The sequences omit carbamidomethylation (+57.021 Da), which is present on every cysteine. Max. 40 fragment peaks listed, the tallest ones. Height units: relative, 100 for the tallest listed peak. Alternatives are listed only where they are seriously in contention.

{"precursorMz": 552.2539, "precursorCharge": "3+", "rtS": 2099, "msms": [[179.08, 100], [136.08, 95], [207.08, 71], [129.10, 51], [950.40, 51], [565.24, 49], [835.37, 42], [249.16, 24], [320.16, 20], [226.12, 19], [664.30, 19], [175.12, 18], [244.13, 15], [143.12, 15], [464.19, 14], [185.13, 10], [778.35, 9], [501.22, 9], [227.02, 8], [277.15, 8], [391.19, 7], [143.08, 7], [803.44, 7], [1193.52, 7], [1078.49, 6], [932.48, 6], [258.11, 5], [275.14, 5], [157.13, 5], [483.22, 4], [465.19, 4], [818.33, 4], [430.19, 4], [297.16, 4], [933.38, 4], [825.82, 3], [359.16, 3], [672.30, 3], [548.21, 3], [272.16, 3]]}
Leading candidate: (carb)-YLAADKDGNVTCER
Match probability: 90%
Also possible: -
PTMs: carbamylation on the N-terminus; Molecular formula: C67H107N21O26S; Calculated monoisotopic mass: 1653.7417 Da; Error: -1.1 ppm; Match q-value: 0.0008; Protein: Fascin (FSCN1, Q16658); Protein positions: 69-82; Organism: Homo sapiens
Peaks accounted for: y1 175.12, y3 464.19, y4 565.24, y5 664.30, y6 778.35, y7 835.37, y8 950.40, y9 1078.49, y10 1193.52, b1 207.08, b2 320.16, b3 391.19, y4-NH3 548.21, y7-NH3 818.33, y8-NH3 933.38, a1 179.08, internal AA 143.08, internal LA-CO 157.13, internal LA 185.13, internal DK 244.13, internal AAD 258.11, internal DKD 359.16, internal ADKD 430.19, imm Y 136.08

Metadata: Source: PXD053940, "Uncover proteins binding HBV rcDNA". Sample organism: Homo sapiens. Recorded for this sample: strain: HepG2-NTCP-K7; material: cell extract; time: 5 min; extract: streptavidin bead pull-down, urea elution. The proteins had been digested by trypsin. Fragmentation by HCD; spectra measured on Orbitrap Exploris 480.